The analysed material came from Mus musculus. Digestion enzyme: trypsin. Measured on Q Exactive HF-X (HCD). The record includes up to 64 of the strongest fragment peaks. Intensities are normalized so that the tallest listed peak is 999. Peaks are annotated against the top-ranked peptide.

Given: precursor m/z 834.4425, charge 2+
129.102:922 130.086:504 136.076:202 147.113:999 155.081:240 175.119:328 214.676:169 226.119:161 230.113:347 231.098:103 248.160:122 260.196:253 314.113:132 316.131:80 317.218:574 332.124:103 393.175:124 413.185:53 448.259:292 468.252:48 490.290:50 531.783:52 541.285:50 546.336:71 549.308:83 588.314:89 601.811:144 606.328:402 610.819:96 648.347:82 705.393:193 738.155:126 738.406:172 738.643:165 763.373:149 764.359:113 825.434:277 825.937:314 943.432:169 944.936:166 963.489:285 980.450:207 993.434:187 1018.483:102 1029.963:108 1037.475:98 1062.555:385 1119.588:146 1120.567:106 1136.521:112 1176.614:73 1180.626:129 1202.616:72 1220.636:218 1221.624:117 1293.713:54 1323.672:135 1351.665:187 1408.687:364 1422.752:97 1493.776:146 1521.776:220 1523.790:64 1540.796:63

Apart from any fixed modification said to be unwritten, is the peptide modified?
None to report.

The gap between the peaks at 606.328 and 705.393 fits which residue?
The separation is 99.065, consistent with valine (V) at residue mass 99.068.

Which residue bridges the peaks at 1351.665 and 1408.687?
The residue mass of glycine (G) is 57.021, which matches the gap of 57.022.

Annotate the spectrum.
y1-H2O (129.102) | y1-NH3 (130.086) | imm Y (136.076) | y1 (147.113) | b2 (230.113) | y2 (260.196) | y3 (317.218) | b3 (393.175) | y4 (448.259) | b9++ (531.783) | y5 (549.308) | y6-H2O (588.314) | b11-H2O++ (601.811) | y6 (606.328) | b11++ (610.819) | b5 (648.347) | y7 (705.393) | b6 (763.373) | p-H2O++ (825.434) | p-NH3++ (825.937) | b8 (963.489) | b9 (1062.555) | b10 (1119.588) | b11-H2O (1202.616) | b11 (1220.636) | a12 (1323.672) | b12 (1351.665) | b13 (1408.687) | a14 (1493.776) | b14 (1521.776)

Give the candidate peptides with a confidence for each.
TQYVRDTVVGTMGLK
Probability correct: 99%

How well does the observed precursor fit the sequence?
A theoretical m/z of 834.4429 puts the error at -0.5 ppm.